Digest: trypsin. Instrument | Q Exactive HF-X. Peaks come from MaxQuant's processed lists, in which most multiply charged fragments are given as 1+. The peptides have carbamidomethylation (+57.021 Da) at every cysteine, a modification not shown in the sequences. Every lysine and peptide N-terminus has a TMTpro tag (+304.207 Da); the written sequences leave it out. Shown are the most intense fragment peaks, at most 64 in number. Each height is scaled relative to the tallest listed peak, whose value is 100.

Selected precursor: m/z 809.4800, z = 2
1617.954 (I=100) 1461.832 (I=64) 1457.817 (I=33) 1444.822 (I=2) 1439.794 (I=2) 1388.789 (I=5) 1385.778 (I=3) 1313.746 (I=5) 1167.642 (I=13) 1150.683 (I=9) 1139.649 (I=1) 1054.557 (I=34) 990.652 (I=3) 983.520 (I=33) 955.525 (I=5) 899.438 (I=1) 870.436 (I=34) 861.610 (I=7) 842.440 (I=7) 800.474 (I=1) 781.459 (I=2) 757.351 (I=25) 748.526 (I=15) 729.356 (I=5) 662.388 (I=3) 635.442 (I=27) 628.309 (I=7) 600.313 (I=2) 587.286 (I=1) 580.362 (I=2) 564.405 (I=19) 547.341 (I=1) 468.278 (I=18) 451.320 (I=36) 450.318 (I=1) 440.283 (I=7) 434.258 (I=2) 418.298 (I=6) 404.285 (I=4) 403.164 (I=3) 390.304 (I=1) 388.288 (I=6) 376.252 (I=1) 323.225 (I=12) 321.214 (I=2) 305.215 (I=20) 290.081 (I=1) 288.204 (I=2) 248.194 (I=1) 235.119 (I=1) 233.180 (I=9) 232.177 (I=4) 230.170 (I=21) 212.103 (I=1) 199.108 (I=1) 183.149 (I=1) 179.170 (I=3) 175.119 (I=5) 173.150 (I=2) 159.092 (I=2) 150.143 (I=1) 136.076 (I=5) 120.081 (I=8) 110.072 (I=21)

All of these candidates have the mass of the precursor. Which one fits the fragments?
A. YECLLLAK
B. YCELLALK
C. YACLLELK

The answer is B. Matching the b and y ions to the spectrum gives 10 for A, 14 for B and 6 for C.

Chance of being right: 0.99
Fragment annotation: 1617.954 (precursor); 451.320 (y1); 870.436 (b4); 1054.557 (b6); 983.520 (b5); 635.442 (y3); 757.351 (b3); 305.215 (tag ion); 564.405 (y2); 468.278 (b1); 748.526 (y4); 1167.642 (b7); 1150.683 (y7); 842.440 (a4); 628.309 (b2); 861.610 (y5); 440.283 (a1); 729.356 (a3); 136.076 (immonium Y); 955.525 (a5); 990.652 (y6); 403.164 (CEL internal); 600.313 (a2); 290.081 (CE internal); 800.474 (precursor-H2O^2+); 1139.649 (a7)